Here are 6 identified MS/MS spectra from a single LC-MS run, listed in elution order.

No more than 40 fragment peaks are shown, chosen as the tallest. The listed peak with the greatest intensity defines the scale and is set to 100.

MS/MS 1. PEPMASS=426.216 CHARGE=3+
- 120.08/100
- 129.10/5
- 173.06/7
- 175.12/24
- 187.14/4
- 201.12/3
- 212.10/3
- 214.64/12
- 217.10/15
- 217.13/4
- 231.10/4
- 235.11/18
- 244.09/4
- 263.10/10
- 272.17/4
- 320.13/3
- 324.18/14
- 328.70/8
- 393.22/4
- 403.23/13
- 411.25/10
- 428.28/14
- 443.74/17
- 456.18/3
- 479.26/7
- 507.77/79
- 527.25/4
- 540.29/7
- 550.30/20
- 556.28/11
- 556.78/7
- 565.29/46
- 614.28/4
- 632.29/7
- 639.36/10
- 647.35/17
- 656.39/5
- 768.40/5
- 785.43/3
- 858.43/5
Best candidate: FDGATEVEPRR
Chance of being right: 0.99
Organism: Homo sapiens
Peak annotations:
- 120.08/100 Imm-F
- 129.10/5 none
- 173.06/7 internal-DG
- 175.12/24 y1
- 187.14/4 none
- 201.12/3 none
- 212.10/3 none
- 214.64/12 y3++
- 217.10/15 none
- 217.13/4 none
- 231.10/4 internal-TE
- 235.11/18 a2
- 244.09/4 internal-DGA
- 263.10/10 b2
- 272.17/4 none
- 320.13/3 b3
- 324.18/14 none
- 328.70/8 y5++
- 393.22/4 y6++
- 403.23/13 none
- 411.25/10 y3-NH3
- 428.28/14 y3
- 443.74/17 y7++
- 456.18/3 none
- 479.26/7 y8++
- 507.77/79 y9++
- 527.25/4 none
- 540.29/7 y4-NH3
- 550.30/20 none
- 556.28/11 y10-H2O++
- 556.78/7 none
- 565.29/46 y10++
- 614.28/4 none
- 632.29/7 none
- 639.36/10 y5-NH3
- 647.35/17 none
- 656.39/5 y5
- 768.40/5 y6-NH3
- 785.43/3 y6
- 858.43/5 none

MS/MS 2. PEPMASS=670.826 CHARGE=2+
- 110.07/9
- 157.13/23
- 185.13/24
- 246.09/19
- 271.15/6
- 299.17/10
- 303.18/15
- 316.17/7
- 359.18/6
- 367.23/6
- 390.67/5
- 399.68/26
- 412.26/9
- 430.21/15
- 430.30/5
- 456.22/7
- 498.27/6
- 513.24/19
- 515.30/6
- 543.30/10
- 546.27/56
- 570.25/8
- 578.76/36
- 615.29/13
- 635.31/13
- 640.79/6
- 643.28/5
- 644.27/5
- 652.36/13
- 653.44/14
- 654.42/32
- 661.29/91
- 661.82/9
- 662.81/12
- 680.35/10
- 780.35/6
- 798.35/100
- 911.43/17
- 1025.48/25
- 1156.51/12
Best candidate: ALMNLHN(deam)NEAGR
Chance of being right: 0.98
Organism: Homo sapiens
Peak annotations:
- 110.07/9 Imm-H
- 157.13/23 a2
- 185.13/24 b2
- 246.09/19 internal-MN
- 271.15/6 none
- 299.17/10 none
- 303.18/15 y3
- 316.17/7 b3
- 359.18/6 internal-LMN
- 367.23/6 none
- 390.67/5 y7-H2O++
- 399.68/26 y7++
- 412.26/9 none
- 430.21/15 b4
- 430.30/5 none
- 456.22/7 y8++
- 498.27/6 none
- 513.24/19 y9++
- 515.30/6 a5
- 543.30/10 b5
- 546.27/56 y5
- 570.25/8 y10-NH3++
- 578.76/36 y10++
- 615.29/13 none
- 635.31/13 y11++
- 640.79/6 none
- 643.28/5 y6-H2O
- 644.27/5 none
- 652.36/13 a6
- 653.44/14 none
- 654.42/32 none
- 661.29/91 y6
- 661.82/9 prec-H2O++
- 662.81/12 none
- 680.35/10 b6
- 780.35/6 none
- 798.35/100 y7
- 911.43/17 y8
- 1025.48/25 y9
- 1156.51/12 y10

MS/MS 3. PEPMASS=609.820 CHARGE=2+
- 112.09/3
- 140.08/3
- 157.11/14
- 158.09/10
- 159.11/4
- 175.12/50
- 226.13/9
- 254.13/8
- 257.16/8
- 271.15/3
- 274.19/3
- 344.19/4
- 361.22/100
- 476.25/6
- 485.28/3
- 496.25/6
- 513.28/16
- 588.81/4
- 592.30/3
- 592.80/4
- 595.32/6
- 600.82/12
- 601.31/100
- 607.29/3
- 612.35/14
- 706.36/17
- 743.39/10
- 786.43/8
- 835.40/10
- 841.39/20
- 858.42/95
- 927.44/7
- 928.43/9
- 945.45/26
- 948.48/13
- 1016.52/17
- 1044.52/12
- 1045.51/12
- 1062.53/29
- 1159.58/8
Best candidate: RNLEVMDSVR
Chance of being right: 0.99
Organism: Homo sapiens
Peak annotations:
- 112.09/3 Imm-R-NH3
- 140.08/3 none
- 157.11/14 y1-H2O
- 158.09/10 y1-NH3
- 159.11/4 none
- 175.12/50 y1
- 226.13/9 none
- 254.13/8 b2-NH3
- 257.16/8 y2-NH3
- 271.15/3 b2
- 274.19/3 y2
- 344.19/4 y3-NH3
- 361.22/100 y3
- 476.25/6 y4
- 485.28/3 a4
- 496.25/6 b4-NH3
- 513.28/16 b4
- 588.81/4 none
- 592.30/3 none
- 592.80/4 none
- 595.32/6 b5-NH3
- 600.82/12 prec-H2O++
- 601.31/100 prec-NH3++
- 607.29/3 y5
- 612.35/14 b5
- 706.36/17 y6
- 743.39/10 b6
- 786.43/8 none
- 835.40/10 y7
- 841.39/20 b7-NH3
- 858.42/95 b7
- 927.44/7 b8-H2O
- 928.43/9 none
- 945.45/26 b8
- 948.48/13 y8
- 1016.52/17 a9
- 1044.52/12 b9
- 1045.51/12 b9 M+1
- 1062.53/29 y9
- 1159.58/8 none

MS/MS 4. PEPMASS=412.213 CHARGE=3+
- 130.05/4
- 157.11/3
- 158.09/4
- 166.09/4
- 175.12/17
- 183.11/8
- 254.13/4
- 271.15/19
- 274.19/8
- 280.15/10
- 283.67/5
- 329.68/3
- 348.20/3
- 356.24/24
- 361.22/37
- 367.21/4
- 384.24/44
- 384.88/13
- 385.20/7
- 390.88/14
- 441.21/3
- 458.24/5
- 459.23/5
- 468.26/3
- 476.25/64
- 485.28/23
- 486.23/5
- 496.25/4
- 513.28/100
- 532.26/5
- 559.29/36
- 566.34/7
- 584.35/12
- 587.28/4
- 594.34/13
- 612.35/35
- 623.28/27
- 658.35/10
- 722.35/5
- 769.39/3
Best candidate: RNLEVM(ox)DSVR
Chance of being right: 0.99
Organism: Homo sapiens
Peak annotations:
- 130.05/4 none
- 157.11/3 y1-H2O
- 158.09/4 y1-NH3
- 166.09/4 none
- 175.12/17 y1
- 183.11/8 none
- 254.13/4 b2-NH3
- 271.15/19 b2
- 274.19/8 y2
- 280.15/10 none
- 283.67/5 none
- 329.68/3 none
- 348.20/3 none
- 356.24/24 a3
- 361.22/37 y3
- 367.21/4 b3-NH3
- 384.24/44 b3
- 384.88/13 none
- 385.20/7 none
- 390.88/14 prec-CH4SO+++
- 441.21/3 none
- 458.24/5 y4-H2O
- 459.23/5 y4-NH3
- 468.26/3 none
- 476.25/64 y4
- 485.28/23 a4
- 486.23/5 none
- 496.25/4 b4-NH3
- 513.28/100 b4
- 532.26/5 none
- 559.29/36 y5-CH4SO
- 566.34/7 none
- 584.35/12 a5
- 587.28/4 none
- 594.34/13 b5-H2O
- 612.35/35 b5
- 623.28/27 y5
- 658.35/10 y6-CH4SO
- 722.35/5 y6
- 769.39/3 none

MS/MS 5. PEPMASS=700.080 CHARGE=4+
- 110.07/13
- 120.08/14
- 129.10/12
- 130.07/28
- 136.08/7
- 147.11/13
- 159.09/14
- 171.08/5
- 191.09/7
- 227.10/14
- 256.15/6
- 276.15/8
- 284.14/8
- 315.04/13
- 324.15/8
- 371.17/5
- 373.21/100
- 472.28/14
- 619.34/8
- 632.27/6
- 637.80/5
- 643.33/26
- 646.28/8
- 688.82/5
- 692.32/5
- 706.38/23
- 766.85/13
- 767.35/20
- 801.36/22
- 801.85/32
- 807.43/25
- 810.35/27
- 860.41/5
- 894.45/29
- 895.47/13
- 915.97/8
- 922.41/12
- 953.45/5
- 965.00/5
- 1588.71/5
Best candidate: MSSEMHSLHNHLQSPWSTSFVPEK selected as M+1
Chance of being right: 0.90
Organism: Homo sapiens
Peak annotations:
- 110.07/13 Imm-H
- 120.08/14 Imm-F
- 129.10/12 y1-H2O
- 130.07/28 y2-NH3++
- 136.08/7 none
- 147.11/13 y1
- 159.09/14 Imm-W
- 171.08/5 none
- 191.09/7 a2
- 227.10/14 internal-PE
- 256.15/6 internal-PW-CO
- 276.15/8 y2
- 284.14/8 internal-PW
- 315.04/13 none
- 324.15/8 none
- 371.17/5 internal-SPW
- 373.21/100 y3
- 472.28/14 y4
- 619.34/8 y5
- 632.27/6 none
- 637.80/5 none
- 643.33/26 none
- 646.28/8 b11++
- 688.82/5 none
- 692.32/5 none
- 706.38/23 y6
- 766.85/13 b13++
- 767.35/20 b13++ M+1
- 801.36/22 b14-H2O++
- 801.85/32 b14-NH3++
- 807.43/25 y7
- 810.35/27 b14++
- 860.41/5 none
- 894.45/29 y8
- 895.47/13 none
- 915.97/8 none
- 922.41/12 none
- 953.45/5 none
- 965.00/5 none
- 1588.71/5 none

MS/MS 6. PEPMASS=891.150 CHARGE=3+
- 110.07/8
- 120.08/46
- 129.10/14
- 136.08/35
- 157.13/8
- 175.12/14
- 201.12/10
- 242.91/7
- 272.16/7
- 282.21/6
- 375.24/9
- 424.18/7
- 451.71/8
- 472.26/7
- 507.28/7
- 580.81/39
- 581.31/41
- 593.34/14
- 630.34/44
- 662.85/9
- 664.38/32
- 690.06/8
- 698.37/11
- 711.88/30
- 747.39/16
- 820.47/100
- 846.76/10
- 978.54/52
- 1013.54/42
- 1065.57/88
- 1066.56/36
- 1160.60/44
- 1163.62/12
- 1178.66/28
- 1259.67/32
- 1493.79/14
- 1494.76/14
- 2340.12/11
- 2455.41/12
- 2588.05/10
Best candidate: VVTQGTREAAFVYAISSAGVAFAVTR
Chance of being right: 0.90
Organism: Homo sapiens
Peak annotations:
- 110.07/8 none
- 120.08/46 Imm-F
- 129.10/14 none
- 136.08/35 Imm-Y
- 157.13/8 none
- 175.12/14 y1
- 201.12/10 internal-VT
- 242.91/7 none
- 272.16/7 internal-AIS
- 282.21/6 none
- 375.24/9 y3
- 424.18/7 none
- 451.71/8 none
- 472.26/7 none
- 507.28/7 b10++
- 580.81/39 b11++
- 581.31/41 b11++ M+1
- 593.34/14 y5
- 630.34/44 b12++
- 662.85/9 none
- 664.38/32 y6
- 690.06/8 none
- 698.37/11 y14-NH3++
- 711.88/30 b13++
- 747.39/16 b14++
- 820.47/100 y8
- 846.76/10 none
- 978.54/52 y10
- 1013.54/42 b10
- 1065.57/88 y11
- 1066.56/36 none
- 1160.60/44 b11
- 1163.62/12 none
- 1178.66/28 y12
- 1259.67/32 b12
- 1493.79/14 b14
- 1494.76/14 none
- 2340.12/11 none
- 2455.41/12 none
- 2588.05/10 none

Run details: The sample derives from Homo sapiens. The protein sample was treated with trypsin for digestion. Spectra were acquired by HCD fragmentation.